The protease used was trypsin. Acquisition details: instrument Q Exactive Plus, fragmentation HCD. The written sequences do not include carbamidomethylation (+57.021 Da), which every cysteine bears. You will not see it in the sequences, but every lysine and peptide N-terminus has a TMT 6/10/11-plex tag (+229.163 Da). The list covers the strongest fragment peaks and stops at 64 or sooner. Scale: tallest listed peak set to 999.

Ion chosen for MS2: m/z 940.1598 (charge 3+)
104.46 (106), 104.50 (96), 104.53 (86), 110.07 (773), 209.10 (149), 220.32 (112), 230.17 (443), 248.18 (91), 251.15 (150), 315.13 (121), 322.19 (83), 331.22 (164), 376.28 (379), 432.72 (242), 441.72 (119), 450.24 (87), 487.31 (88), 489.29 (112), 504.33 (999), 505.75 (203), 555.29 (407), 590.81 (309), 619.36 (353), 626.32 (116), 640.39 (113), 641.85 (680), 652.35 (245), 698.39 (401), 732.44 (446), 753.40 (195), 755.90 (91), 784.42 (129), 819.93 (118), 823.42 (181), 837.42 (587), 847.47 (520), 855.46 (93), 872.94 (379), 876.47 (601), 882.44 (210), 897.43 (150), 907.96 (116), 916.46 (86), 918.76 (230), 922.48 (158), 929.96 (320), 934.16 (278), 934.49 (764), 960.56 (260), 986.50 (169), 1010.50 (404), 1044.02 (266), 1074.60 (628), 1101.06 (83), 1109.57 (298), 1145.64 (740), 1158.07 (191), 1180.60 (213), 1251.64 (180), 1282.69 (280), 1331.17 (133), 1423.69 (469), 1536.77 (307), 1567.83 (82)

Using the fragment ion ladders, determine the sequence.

Taking the precursor at m/z 940.1598 with its charge of 3+, we get a neutral mass of 2817.458 Da.

The y series is read from the C-terminus and starts from water plus a proton (19.018):
y1 376.28: +357.26 = K(+229.16)
y2 504.33: +128.05 = Q
y3 619.36: +115.03 = D
y4 732.44: +113.08 = L/I
y5 847.47: +115.03 = D
y6 960.56: +113.09 = L/I
y7 1074.60: +114.04 = N
y8 1145.64: +71.04 = A
y9 1282.69: +137.05 = H
y(n) 1567.83: +285.14 = possibly E + R, or V + W (order not shown)
Intact peptide (MH+) less the final y ion: 1250.63 = an unresolved gap

The b series is read from the N-terminus and starts from a proton (1.007):
b1 331.22: +330.21 = T with the terminal +229.16
b3 489.29: +158.07 = possibly A + S, or G + T (order not shown)
b4 652.35: +163.06 = Y
b5 753.40: +101.05 = T
b6 882.44: +129.04 = E
b7 1010.50: +128.06 = Q
b8 1109.57: +99.07 = V
b9 1180.60: +71.03 = A
b10 1251.64: +71.04 = A
b12 1423.69: +172.05 = possibly D + G (order not shown)
b13 1536.77: +113.08 = L/I

Partial sequence: T<158.07>YTEQVAA<172.05>LHANLDLDQK. L stands for leucine or isoleucine, which have the same mass.

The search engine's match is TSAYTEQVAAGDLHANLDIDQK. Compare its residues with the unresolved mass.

Gap 158.07 -> SA (158.069)
Gap 172.05 -> GD (172.048)
Total: 2817.455 Da calculated, 2817.458 Da from the precursor.

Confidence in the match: 99%
Peaks accounted for: 110.07 immonium H; 209.10 int(HA); 230.17 cleaved tag; 251.15 int(LH); 315.13 int(AAGD); 322.19 int(LHA); 331.22 b1; 376.28 y1; 487.31 y2-NH3; 489.29 b3; 504.33 y2; 619.36 y3; 641.85 y9²⁺; 652.35 b4; 698.39 y10²⁺; 732.44 y4; 753.40 b5; 755.90 y11²⁺; 784.42 y12²⁺; 819.93 y13²⁺; 837.42 b14²⁺; 847.47 y5; 855.46 y14²⁺; 872.94 b15²⁺; 882.44 b6; 929.96 b16²⁺; 934.16 prec-H2O³⁺; 934.49 prec-NH3³⁺; 960.56 y6; 986.50 b17²⁺; 1010.50 b7; 1044.02 b18²⁺; 1074.60 y7; 1109.57 b8; 1145.64 y8; 1158.07 b20²⁺; 1180.60 b9; 1251.64 b10; 1282.69 y9; 1423.69 b12; 1536.77 b13; 1567.83 y12